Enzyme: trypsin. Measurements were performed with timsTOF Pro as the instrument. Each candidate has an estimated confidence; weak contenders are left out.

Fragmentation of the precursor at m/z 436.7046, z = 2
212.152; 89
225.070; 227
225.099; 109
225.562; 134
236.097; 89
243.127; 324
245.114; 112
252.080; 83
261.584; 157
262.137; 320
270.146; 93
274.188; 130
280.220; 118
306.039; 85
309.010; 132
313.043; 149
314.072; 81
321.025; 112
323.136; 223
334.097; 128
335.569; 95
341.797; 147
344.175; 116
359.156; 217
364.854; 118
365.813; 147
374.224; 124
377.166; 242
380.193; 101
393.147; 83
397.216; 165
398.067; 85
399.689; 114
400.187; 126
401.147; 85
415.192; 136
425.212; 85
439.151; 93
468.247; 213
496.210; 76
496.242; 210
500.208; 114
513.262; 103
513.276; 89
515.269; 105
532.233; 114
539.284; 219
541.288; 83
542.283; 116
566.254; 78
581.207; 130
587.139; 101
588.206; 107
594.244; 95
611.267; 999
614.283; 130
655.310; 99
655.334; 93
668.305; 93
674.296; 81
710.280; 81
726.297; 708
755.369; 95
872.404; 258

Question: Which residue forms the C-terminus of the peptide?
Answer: K (lysine).

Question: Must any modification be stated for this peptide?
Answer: No reportable modification.

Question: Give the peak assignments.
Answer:
245.114,y2-NH3
262.137,y2
359.156,y3-H2O
377.166,y3
397.216,a3
425.212,b3
468.247,a4
496.242,b4
594.244,b5-NH3
611.267,b5
726.297,b6
872.404,parent

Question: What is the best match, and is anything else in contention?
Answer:
#1 RMHADDK | fairly high

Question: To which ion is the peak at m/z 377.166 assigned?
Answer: m/z 377.166 is due to y3, that is, the last 3 residues (DDK), charge 1+.

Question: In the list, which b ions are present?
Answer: b3, b4, b5 and b6.

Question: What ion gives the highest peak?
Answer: The peak at m/z 611.267 is the ion b5, which here means the first 5 residues (RMHAD), charge 1+.

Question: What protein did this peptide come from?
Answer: Major facilitator superfamily transporter (CCNA_01852, A0A0H3CAG5), residues 19 to 25.